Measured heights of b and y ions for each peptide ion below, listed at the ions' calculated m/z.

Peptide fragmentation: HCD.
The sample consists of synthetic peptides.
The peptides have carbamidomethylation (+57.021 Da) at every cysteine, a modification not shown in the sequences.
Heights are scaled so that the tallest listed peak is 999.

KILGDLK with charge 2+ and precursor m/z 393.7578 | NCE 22
147.11 120 y1
242.19 130 b2
260.20 999 y2
355.27 20 b3
432.25 90 y4
527.32 719 b5
545.33 579 y5
640.40 70 b6
658.41 509 y6

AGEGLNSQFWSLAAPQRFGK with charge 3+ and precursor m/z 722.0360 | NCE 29
129.07 260 b2
147.11 120 y1
204.13 50 y2
254.16 40 y4++
258.11 160 b3
315.13 160 b4
351.20 60 y3
366.71 210 y6++
402.23 130 y7++
428.21 70 b5
437.75 50 y8++
494.29 50 y9++
507.30 40 y4
537.81 60 y10++
542.26 30 b6
630.85 130 y11++
635.36 50 y5
704.38 280 y12++
732.42 999 y6
757.35 40 b8
768.41 160 y13++
803.45 450 y7
811.93 450 y14++
868.95 669 y15++
874.49 460 y8
904.42 90 b9
925.49 180 y16++
954.00 480 y17++
987.57 150 y9
1009.50 50 b19++
1018.52 80 y18++
1047.03 50 y19++
1074.61 250 y10
1260.68 100 y11
1407.75 60 y12

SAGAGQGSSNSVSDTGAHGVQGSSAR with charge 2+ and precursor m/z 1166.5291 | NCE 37
159.08 90 b2
175.12 250 y1
216.10 320 b3
246.16 100 y2
287.14 150 b4
333.19 100 y3
344.16 60 b5
420.22 120 y4
472.22 90 b6
477.24 380 y5
605.30 509 y6
616.27 60 b8
665.31 40 y14++
703.30 30 b9
704.37 160 y7
761.39 999 y8
898.45 679 y9
969.49 120 y10
1003.44 30 b12
1026.51 460 y11
1087.49 80 y24++
1127.56 759 y12
1242.58 200 y13
1329.61 649 y14
1428.68 150 y15
1515.71 180 y16
1571.67 40 b18
1629.76 100 y17
1716.79 90 y18
1803.82 50 y19
1860.84 90 y20

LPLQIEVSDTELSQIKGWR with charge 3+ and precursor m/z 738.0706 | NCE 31
175.12 361 y1
211.14 888 b2
273.66 28 y4++
324.23 194 b3
361.20 111 y2
418.22 833 y3
437.75 222 y7++
452.29 638 b4
494.29 250 y8++
546.31 721 y4
558.81 55 y9++
609.34 250 y10++
659.40 472 y5
666.85 139 y11++
694.41 194 b6
710.36 916 y12++
759.90 555 y13++
787.46 416 y6
793.48 194 b7
824.42 860 y14++
874.49 999 y7
880.96 833 y15++
944.99 444 y16++
987.57 500 y8
995.54 194 b9
1001.53 389 y17++
1050.06 83 y18++
1096.59 83 b10
1116.62 139 y9
1217.66 166 y10
1225.63 222 b11
1332.69 111 y11
1338.72 28 b12
1419.72 333 y12
1518.79 111 y13
1647.83 83 y14

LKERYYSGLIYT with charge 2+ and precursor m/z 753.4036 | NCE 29
120.07 60 y1
283.13 669 y2
396.21 40 y3
499.26 90 b8++
555.80 999 b9++
612.34 779 b10++
693.87 340 b11++
853.46 100 b6
940.49 40 b7
997.51 120 b8
1110.59 849 b9
1223.68 979 b10
1264.62 40 y10
1386.74 30 b11

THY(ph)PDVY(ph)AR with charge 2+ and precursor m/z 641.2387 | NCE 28
175.12 110 y1
239.11 709 b2
246.16 20 y2
482.14 609 b3
489.19 40 y3
588.25 180 y4
590.71 280 y8++
694.22 40 b5
703.28 100 y5
800.33 999 y6
1043.36 450 y7
1107.36 10 b8

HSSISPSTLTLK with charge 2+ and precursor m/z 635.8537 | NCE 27
147.11 150 y1
225.10 929 b2
260.20 120 y2
312.13 130 b3
361.24 100 y3
425.21 160 b4
506.26 90 b10++
512.25 130 b5
759.46 280 y7
797.38 50 b8
846.49 400 y8
910.46 60 b9
959.58 220 y9
1011.51 120 b10
1046.61 999 y10
1124.59 70 b11
1133.64 739 y11

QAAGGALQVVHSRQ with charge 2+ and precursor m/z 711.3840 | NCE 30
147.08 719 y1
200.10 480 b2
271.14 320 b3
303.18 160 y2
385.18 80 b5
390.21 679 y3
456.22 200 b6
527.27 999 y4
569.30 120 b7
576.32 240 y11++
611.84 519 y12++
626.34 879 y5
647.35 280 y13++
725.41 599 y6
796.43 120 b9
853.46 759 y7
966.55 480 y8
1037.59 160 y9
1094.61 280 y10
1151.63 679 y11
1222.67 519 y12

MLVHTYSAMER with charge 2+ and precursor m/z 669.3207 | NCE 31
175.12 160 y1
245.13 450 b2
304.16 10 y2
344.20 40 b3
481.26 130 b4
497.72 759 y8++
506.24 60 y4
547.26 240 y9++
582.31 100 b5
593.27 150 y5
603.80 90 y10++
756.33 519 y6
857.38 999 y7
903.44 10 b8
994.44 639 y8
1093.51 200 y9
1163.52 10 b10
1206.59 20 y10

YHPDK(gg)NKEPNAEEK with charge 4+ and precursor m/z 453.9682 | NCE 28
147.11 70 y1
238.62 60 y4++
276.16 200 y2
301.13 999 b2
344.17 140 y6++
376.18 50 b8+++
378.18 30 b5++
398.18 10 b3
405.20 140 y3
408.53 30 b9+++
434.22 30 y10+++
435.20 60 b6++
446.55 40 b10+++
470.22 10 b11+++
472.74 50 y8++
476.24 350 y4
499.25 200 b7++
504.91 440 y12+++
513.21 50 b4
529.76 70 y9++
550.60 60 y13+++
563.77 220 b8++
590.28 100 y5
612.29 50 b9++
650.83 20 y10++
669.32 70 b10++
687.33 210 y6
704.83 20 b11++
708.34 30 y11++
816.37 30 y7